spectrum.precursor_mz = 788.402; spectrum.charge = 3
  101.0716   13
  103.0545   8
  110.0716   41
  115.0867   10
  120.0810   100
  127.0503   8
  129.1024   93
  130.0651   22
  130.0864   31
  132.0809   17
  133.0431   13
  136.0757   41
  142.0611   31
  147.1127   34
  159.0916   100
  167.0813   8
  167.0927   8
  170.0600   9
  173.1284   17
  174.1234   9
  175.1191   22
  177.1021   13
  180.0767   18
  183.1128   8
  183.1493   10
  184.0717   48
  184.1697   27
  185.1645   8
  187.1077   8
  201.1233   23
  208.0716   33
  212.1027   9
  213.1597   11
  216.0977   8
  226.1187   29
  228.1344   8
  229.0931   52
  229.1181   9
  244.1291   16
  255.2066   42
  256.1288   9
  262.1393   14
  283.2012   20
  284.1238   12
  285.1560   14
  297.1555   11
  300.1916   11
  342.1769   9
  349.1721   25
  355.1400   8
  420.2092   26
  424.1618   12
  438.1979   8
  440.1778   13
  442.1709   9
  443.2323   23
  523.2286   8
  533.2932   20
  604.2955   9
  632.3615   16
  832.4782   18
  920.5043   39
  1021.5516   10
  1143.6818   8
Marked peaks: 147.1127 -> y1; 262.1393 -> y2; 349.1721 -> y3; 420.2092 -> y4; 533.2932 -> y5; 632.3615 -> y6; 832.4782 -> y8; 229.0931 -> b2; 342.1769 -> b3; 129.1024 -> y1-H2O; 130.0864 -> y1-NH3; 244.1291 -> y2-H2O; 440.1778 -> b4-NH3; 285.1560 -> int LNG; 300.1916 -> int SIV; 120.0810 -> imm. F; 159.0916 -> imm. W
First choice: [Carbamidomethyl]-GNLDVDKLNGDWFSIVLASDK, tentative, 40%

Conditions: The sample was taken from Rattus norvegicus. The proteins underwent trypsin digestion.